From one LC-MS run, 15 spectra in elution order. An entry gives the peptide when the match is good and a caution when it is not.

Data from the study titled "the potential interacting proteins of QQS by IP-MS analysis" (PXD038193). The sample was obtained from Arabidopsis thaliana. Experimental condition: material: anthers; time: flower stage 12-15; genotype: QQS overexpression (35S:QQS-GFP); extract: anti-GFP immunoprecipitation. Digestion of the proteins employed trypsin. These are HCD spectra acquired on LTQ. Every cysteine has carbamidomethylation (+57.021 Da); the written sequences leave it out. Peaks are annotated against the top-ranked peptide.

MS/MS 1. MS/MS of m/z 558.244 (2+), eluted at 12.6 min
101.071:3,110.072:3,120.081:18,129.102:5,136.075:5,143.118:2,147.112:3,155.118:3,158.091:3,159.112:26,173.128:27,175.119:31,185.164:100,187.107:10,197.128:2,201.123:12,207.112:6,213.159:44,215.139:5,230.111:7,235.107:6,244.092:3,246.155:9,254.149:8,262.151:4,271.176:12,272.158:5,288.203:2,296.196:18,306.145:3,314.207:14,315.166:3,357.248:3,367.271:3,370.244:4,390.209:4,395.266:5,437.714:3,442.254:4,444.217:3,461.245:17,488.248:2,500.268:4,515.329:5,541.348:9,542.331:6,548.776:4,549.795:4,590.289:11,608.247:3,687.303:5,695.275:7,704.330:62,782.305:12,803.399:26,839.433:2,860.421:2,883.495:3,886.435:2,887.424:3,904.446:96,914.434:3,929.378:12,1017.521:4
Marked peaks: 175.119 = y1 +R; 246.155 = y2 +A; 608.247 = y5 +CSD; 695.275 = y6 +S; 782.305 = y7 +S; 929.378 = y8 +F; 187.107 = b2 +SV; 158.091 = y1-NH3; 159.112 = a2; 120.081 = Imm-F
Ranking:
1. SVFSSCSDAR (highly likely)
Share of listed intensity explained: 18%

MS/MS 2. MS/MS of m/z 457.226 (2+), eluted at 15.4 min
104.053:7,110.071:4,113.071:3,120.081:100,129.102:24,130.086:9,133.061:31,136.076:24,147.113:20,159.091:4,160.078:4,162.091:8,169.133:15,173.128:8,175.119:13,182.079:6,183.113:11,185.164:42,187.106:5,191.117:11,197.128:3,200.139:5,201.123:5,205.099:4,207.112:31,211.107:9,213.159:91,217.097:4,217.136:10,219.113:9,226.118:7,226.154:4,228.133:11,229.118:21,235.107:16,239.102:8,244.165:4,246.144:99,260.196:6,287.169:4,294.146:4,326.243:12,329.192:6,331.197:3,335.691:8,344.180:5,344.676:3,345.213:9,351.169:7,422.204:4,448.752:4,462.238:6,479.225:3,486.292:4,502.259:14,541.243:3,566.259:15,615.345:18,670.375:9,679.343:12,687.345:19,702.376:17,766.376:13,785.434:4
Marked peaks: 147.113 = y1 +K; 294.146 = y2 +M(+15.99); 351.169 = y3 +G; 479.225 = y4 +Q; 566.259 = y5 +S; 679.343 = y6 +L; 766.376 = y7 +S; 235.107 = b2 +FS; 129.102 = y1-H2O; 130.086 = y1-NH3; 287.169 = y3-CH4SO; 502.259 = y5-CH4SO; 615.345 = y6-CH4SO; 702.376 = y7-CH4SO; 217.097 = b2-H2O; 207.112 = a2; 104.053 = Imm-M; 120.081 = Imm-F
Ranking:
1. FSLSQGM(+15.99)K (almost certain)
Share of listed intensity explained: 35%

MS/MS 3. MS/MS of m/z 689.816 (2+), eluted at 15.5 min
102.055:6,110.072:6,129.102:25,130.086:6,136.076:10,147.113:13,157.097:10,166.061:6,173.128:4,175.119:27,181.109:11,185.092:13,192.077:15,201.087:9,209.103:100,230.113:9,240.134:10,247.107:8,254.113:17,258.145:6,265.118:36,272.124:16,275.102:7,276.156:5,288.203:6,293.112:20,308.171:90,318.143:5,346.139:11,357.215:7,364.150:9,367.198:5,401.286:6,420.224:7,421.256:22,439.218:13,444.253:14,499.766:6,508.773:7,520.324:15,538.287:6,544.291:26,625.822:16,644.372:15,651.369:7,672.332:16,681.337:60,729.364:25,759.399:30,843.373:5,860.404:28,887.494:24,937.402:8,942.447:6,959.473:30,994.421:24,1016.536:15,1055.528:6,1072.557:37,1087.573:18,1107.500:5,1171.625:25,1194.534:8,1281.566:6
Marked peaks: 147.113 = y1 +K; 420.224 = y3 +SW; 937.402 = y10; 994.421 = y11 +G; 1107.500 = y12 +L; 1194.534 = y13 +S; 1281.566 = y14 +S; 185.092 = b2 +PS; 272.124 = b3 +S; 129.102 = y1-H2O; 130.086 = y1-NH3; 254.113 = b3-H2O; 367.198 = b4-H2O; 157.097 = a2
Ranking:
1. PSSLGGGGSGSDSWK (highly likely)
Share of listed intensity explained: 15%

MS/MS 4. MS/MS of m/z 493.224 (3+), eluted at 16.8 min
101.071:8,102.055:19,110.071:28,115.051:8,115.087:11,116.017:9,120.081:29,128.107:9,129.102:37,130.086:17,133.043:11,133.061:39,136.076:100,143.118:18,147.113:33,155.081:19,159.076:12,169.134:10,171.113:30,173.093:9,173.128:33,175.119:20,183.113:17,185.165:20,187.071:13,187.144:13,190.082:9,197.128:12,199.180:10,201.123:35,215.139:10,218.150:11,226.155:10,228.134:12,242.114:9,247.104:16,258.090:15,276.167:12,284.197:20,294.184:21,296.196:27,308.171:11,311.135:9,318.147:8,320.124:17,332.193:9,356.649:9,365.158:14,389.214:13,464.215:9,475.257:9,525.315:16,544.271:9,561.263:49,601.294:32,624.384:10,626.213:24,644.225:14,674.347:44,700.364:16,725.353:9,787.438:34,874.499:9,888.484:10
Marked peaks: 147.113 = y1 +K; 218.150 = y2 +A; 525.315 = y5 +GHL; 624.384 = y6 +V; 258.090 = b2 +PC; 129.102 = y1-H2O; 130.086 = y1-NH3; 201.123 = y2-NH3; 308.171 = internal GHL; 102.055 = Imm-E; 110.071 = Imm-H; 133.043 = Imm-C(cam); 136.076 = Imm-Y
Ranking:
1. PCYSCGEVGHLAK (more likely than not)

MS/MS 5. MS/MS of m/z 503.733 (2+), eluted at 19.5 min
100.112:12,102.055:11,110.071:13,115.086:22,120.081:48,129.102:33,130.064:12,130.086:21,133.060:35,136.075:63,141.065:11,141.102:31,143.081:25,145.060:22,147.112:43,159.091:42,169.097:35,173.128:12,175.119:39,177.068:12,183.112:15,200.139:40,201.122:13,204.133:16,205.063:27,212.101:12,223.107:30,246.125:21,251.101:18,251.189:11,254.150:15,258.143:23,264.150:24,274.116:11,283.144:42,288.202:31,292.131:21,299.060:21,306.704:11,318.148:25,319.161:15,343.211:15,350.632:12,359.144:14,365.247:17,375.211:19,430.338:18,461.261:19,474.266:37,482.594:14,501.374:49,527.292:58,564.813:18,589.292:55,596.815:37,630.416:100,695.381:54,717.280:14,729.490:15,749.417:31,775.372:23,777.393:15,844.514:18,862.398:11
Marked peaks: 175.119 = y1 +R; 288.202 = y2 +L; 474.266 = y4 +GE; 589.292 = y5 +D; 775.372 = y6 +W; 862.398 = y7 +S; 145.060 = b2 +SG; 102.055 = Imm-E; 159.091 = Imm-W
Ranking:
1. SGSWDGELR (almost certain)
Share of listed intensity explained: 16%

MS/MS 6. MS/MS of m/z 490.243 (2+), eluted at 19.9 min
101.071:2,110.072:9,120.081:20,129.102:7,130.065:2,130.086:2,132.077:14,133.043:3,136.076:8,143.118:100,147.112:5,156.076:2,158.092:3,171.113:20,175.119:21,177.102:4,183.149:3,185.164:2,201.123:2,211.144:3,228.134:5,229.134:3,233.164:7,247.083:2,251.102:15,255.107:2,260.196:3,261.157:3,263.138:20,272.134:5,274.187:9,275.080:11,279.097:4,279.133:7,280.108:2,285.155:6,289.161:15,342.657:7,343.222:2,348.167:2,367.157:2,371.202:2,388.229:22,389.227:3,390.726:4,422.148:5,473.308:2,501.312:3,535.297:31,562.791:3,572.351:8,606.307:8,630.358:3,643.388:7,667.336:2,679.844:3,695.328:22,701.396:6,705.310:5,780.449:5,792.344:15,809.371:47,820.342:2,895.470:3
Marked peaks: 175.119 = y1 +R; 289.161 = y2 +N; 388.229 = y3 +V; 535.297 = y4 +F; 695.328 = y5 +C; 348.167 = y5++; 809.371 = y6 +N; 171.113 = b2 +GI; 285.155 = b3 +N; 158.092 = y1-NH3; 272.134 = y2-NH3; 371.202 = y3-NH3; 792.344 = y6-NH3; 143.118 = a2; 228.134 = internal IN; 247.083 = internal NC-CO; 275.080 = internal NC; 422.148 = internal NCF; 120.081 = Imm-F; 133.043 = Imm-C(cam)
Ranking:
1. GINCFVNR (almost certain)
Share of listed intensity explained: 62%

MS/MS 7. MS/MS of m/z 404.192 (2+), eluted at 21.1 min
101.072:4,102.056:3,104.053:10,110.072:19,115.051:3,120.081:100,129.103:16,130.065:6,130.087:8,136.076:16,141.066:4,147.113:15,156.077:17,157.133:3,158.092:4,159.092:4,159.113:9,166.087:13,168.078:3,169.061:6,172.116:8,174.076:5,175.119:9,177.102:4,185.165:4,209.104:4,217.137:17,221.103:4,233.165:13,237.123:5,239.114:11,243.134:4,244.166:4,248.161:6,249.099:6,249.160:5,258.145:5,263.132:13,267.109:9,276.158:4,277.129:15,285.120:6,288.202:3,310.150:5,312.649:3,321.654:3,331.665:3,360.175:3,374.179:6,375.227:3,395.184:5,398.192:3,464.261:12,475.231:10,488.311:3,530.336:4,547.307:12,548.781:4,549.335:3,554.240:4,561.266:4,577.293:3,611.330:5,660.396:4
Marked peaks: 166.087 = y1 +F; 237.123 = y2 +A; 374.179 = y3 +H; 475.231 = y4 +T; 321.654 = b6++; 168.078 = b2-H2O; 169.061 = b2-NH3; 554.240 = b5-NH3; 277.129 = b5-H2O++; 312.649 = b6-H2O++; 101.072 = a1; 158.092 = a2; 395.184 = prec-H2O++; 310.150 = internal THA; 110.072 = Imm-H; 120.081 = Imm-F
Ranking:
1. QGFTHAF (highly likely)
Share of listed intensity explained: 39%

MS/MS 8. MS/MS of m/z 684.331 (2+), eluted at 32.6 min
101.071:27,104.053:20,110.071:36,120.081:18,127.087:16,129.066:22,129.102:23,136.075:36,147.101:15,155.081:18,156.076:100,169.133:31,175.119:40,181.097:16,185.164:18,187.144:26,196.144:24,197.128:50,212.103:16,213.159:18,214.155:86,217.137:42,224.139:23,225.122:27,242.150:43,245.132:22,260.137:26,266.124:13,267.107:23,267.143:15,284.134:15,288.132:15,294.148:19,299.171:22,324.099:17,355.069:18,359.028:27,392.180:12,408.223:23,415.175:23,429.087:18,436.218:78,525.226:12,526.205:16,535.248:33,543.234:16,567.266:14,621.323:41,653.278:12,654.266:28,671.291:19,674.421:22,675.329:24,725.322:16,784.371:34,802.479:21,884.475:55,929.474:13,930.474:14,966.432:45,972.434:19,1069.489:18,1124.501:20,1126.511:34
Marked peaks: 156.076 = y1 +H; 284.134 = y2 +Q; 415.175 = y3 +M; 543.234 = y4 +Q; 671.291 = y5 +Q; 784.371 = y6 +I; 972.434 = y8 +GM; 1069.489 = y9 +P; 535.248 = y9++; 1126.511 = y10 +G; 242.150 = b2 +QL; 299.171 = b3 +G; 266.124 = y2-H2O; 267.107 = y2-NH3; 525.226 = y4-H2O; 526.205 = y4-NH3; 654.266 = y5-NH3; 224.139 = b2-H2O; 225.122 = b2-NH3; 436.218 = b5-NH3; 101.071 = a1; 214.155 = a2; 675.329 = prec-H2O++; 127.087 = internal GP-CO; 155.081 = internal GP; 212.103 = internal GPG; 217.137 = internal MI-CO; 245.132 = internal MI; 104.053 = Imm-M; 110.071 = Imm-H
Ranking:
1. QLGPGMIQQMQH (almost certain)
Share of listed intensity explained: 53%

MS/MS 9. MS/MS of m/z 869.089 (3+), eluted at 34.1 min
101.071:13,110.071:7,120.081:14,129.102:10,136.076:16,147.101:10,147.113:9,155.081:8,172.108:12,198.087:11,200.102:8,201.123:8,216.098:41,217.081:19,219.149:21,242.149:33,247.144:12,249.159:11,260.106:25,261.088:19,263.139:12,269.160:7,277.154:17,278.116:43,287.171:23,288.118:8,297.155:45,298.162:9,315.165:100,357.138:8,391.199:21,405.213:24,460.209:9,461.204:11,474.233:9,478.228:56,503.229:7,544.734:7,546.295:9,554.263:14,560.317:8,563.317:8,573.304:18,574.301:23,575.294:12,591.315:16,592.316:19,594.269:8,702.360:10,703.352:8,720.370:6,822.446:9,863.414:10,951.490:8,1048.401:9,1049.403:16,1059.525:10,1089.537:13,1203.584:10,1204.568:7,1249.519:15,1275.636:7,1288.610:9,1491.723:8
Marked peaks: 560.317 = y5; 822.446 = y7 +YV; 951.490 = y8 +E; 1288.610 = y11 +SSY; 1203.584 = y22++; 200.102 = b2 +QA; 297.155 = b3 +P; 1204.568 = b12; 1491.723 = b15 +LSS; 544.734 = b11-NH3++; 594.269 = b12-NH3++; 101.071 = a1; 172.108 = a2; 269.160 = a3; 863.414 = prec-NH3+++; 110.071 = Imm-H; 136.076 = Imm-Y
Ranking:
1. QAPM(+15.99)GTGTHHAVLSSYEYVSQGLR (about even)

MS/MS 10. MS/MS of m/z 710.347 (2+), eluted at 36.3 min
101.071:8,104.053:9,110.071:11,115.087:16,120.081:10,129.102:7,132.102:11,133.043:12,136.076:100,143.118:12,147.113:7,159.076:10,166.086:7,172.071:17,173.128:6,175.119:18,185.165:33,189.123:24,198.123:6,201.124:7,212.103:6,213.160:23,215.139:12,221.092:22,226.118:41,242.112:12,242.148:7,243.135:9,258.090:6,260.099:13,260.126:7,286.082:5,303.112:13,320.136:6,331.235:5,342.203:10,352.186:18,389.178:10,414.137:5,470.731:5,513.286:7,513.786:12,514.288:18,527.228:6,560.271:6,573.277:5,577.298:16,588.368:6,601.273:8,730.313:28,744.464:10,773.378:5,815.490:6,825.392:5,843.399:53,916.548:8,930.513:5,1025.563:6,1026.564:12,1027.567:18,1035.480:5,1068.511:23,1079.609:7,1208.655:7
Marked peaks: 132.102 = y1 +L; 189.123 = y2 +G; 352.186 = y3 +Y; 577.298 = y5 +PQ; 159.076 = b2 +AS; 601.273 = b6; 730.313 = b7 +E; 843.399 = b8 +L; 470.731 = b9++ +P; 1068.511 = b10 +Q; 560.271 = y5-NH3; 212.103 = b3-H2O; 825.392 = b8-H2O; 573.277 = a6; 101.071 = Imm-Q; 110.071 = Imm-H; 136.076 = Imm-Y
Ranking:
1. ASAYAHELPQYGL (almost certain)
Share of listed intensity explained: 40%

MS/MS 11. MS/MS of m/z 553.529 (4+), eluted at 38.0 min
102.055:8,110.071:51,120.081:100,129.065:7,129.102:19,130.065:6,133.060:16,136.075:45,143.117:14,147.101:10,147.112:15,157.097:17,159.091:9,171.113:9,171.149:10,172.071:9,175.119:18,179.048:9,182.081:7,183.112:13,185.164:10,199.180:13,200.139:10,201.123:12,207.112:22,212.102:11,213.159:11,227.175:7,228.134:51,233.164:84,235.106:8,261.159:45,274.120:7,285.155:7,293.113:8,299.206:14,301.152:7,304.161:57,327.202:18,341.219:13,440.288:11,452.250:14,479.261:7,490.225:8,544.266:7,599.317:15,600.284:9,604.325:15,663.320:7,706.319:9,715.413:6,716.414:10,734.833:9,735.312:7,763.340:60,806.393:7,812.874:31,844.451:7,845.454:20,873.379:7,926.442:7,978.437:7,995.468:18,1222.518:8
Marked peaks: 175.119 = y1 +R; 304.161 = y2 +E; 600.284 = y9++; 706.319 = y11++ +PD; 734.833 = y12++ +G; 490.225 = y12+++; 763.340 = y13++ +G; 812.874 = y14++ +V; 926.442 = y17++ +GAV; 261.159 = b2 +FL; 233.164 = a2; 129.065 = internal GA; 129.102 = internal VG-CO; 143.117 = internal AV-CO; 157.097 = internal VG; 171.113 = internal AV; 185.164 = internal LV-CO; 212.102 = internal GGP; 213.159 = internal LV; 228.134 = internal VGA; 327.202 = internal VGAV; 341.219 = internal LVGA; 102.055 = Imm-E; 110.071 = Imm-H; 120.081 = Imm-F
Ranking:
1. FLVGAVVGGPDQHDRFPDER (almost certain)
Share of listed intensity explained: 61%

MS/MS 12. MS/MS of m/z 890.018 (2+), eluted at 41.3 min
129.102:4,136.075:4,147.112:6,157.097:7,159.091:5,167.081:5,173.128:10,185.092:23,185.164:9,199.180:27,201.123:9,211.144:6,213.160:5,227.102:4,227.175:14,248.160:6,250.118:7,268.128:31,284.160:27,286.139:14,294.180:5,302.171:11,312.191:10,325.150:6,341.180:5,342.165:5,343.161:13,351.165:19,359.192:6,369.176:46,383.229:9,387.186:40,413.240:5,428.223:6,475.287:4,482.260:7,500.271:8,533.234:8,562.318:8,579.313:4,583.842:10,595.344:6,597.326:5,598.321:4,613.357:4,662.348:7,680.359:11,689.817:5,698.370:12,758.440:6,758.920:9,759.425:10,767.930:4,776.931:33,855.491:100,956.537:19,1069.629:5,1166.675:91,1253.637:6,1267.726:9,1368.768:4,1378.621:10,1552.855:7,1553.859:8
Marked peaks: 147.112 = y1 +K; 248.160 = y2 +T; 475.287 = y5 +GGL; 562.318 = y6 +S; 758.440 = y8 +PV; 855.491 = y9 +P; 956.537 = y10 +T; 1069.629 = y11 +L; 1166.675 = y12 +P; 583.842 = y12++; 1267.726 = y13 +T; 1368.768 = y14 +T; 1552.855 = y16 +PS; 776.931 = y16++; 227.175 = b2 +II; 613.357 = b6; 129.102 = y1-H2O; 767.930 = y16-H2O++; 595.344 = b6-H2O; 199.180 = a2; 157.097 = internal PS-CO; 167.081 = internal PS-H2O; 185.092 = internal PS; 211.144 = internal IP; 268.128 = internal PST-H2O; 284.160 = internal PVS; 286.139 = internal PST; 294.180 = internal PPV; 312.191 = internal TPL; 341.180 = internal PVSG; 387.186 = internal PSTT; 413.240 = internal TTPL; 597.326 = internal PSTTPL; 1553.859 = y16 isotope
Ranking:
1. IIPSTTPLTPPVSGGLTK (almost certain)
Share of listed intensity explained: 67%

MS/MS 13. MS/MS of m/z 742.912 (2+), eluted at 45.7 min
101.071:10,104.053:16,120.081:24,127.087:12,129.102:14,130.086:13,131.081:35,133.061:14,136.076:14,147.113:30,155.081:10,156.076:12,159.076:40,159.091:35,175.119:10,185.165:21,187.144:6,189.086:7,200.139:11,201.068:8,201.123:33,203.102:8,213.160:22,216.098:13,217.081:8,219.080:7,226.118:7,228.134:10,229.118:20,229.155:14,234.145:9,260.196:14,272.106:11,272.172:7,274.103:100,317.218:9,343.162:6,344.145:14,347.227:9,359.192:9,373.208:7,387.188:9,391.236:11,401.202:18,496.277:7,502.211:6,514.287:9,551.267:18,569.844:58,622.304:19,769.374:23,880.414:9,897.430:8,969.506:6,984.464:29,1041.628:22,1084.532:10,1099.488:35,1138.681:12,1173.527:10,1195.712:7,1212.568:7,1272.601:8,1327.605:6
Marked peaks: 147.113 = y1 +K; 317.218 = y3 +AV; 1041.628 = y10; 1138.681 = y11 +P; 569.844 = y11++; 1195.712 = y12 +G; 219.080 = b2 +MS; 129.102 = y1-H2O; 130.086 = y1-NH3; 229.155 = y2-NH3; 201.068 = b2-H2O; 272.106 = b3-H2O; 216.098 = internal SAG; 226.118 = internal AGP; 101.071 = Imm-Q; 104.053 = Imm-M
Ranking:
1. MSAGPPSSLLQVAVK (highly likely)
Share of listed intensity explained: 25%

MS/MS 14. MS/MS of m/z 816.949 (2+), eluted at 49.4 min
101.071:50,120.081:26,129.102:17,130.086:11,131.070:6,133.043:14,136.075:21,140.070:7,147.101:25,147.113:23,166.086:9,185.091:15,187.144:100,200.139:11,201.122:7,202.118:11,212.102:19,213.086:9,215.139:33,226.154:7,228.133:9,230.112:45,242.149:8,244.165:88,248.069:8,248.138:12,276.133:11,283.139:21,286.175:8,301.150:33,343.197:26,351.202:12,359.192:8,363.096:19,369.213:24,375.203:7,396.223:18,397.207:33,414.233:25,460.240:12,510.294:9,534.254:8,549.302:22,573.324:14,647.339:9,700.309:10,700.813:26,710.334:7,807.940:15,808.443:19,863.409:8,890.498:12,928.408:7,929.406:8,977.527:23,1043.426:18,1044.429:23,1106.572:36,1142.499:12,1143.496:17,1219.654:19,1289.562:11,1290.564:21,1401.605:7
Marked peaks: 147.113 = y1 +K; 244.165 = y2 +P; 359.192 = y3 +D; 460.240 = y4 +T; 573.324 = y5 +L; 890.498 = y8 +GFI; 977.527 = y9 +S; 1106.572 = y10 +E; 1219.654 = y11 +I; 230.112 = b2 +QT; 301.150 = b3 +A; 414.233 = b4 +L; 129.102 = y1-H2O; 130.086 = y1-NH3; 226.154 = y2-H2O; 212.102 = b2-H2O; 213.086 = b2-NH3; 283.139 = b3-H2O; 396.223 = b4-H2O; 397.207 = b4-NH3; 510.294 = b5-NH3; 101.071 = a1; 202.118 = a2; 807.940 = prec-H2O++; 187.144 = internal LT-CO; 215.139 = internal LT; 286.175 = internal TAL; 120.081 = Imm-F; 808.443 = prec-H2O++ isotope
Ranking:
1. QTALIESGFILTDPK (about even)
2. QTALIESGFLLTDPK (about even)
The I/L forms fit the peaks equally well.

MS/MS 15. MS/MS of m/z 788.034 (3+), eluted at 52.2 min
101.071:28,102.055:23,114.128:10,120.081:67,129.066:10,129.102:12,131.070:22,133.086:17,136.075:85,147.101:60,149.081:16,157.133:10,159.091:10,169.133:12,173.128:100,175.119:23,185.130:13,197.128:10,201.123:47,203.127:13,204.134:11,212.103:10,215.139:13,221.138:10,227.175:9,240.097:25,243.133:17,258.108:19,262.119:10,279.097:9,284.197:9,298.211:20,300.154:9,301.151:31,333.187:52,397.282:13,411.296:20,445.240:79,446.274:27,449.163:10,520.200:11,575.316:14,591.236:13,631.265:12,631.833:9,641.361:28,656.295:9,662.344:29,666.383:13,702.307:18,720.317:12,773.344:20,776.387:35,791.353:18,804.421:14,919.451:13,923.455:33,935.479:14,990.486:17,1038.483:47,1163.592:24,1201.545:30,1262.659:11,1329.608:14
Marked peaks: 175.119 = y1 +R; 333.187 = y3 +GT; 446.274 = y4 +I; 575.316 = y5 +E; 662.344 = y6 +S; 776.387 = y7 +N; 923.455 = y8 +F; 1038.483 = y9 +D; 1201.545 = y10 +Y; 1329.608 = y11 +Q; 201.123 = b2 +TV; 720.317 = b7; 791.353 = b8 +A; 656.295 = y11-H2O++; 631.265 = b6-H2O; 702.307 = b7-H2O; 773.344 = b8-H2O; 173.128 = a2; 215.139 = internal IE-CO; 240.097 = internal EQ-H2O; 243.133 = internal IE; 258.108 = internal EQ; 262.119 = internal FN; 279.097 = internal YD; 300.154 = internal EIG; 449.163 = internal DDFA; 101.071 = Imm-Q; 102.055 = Imm-E; 120.081 = Imm-F; 136.075 = Imm-Y
Ranking:
1. TVDDFAAAIEQYDFNSEIGTR (almost certain)
Share of listed intensity explained: 59%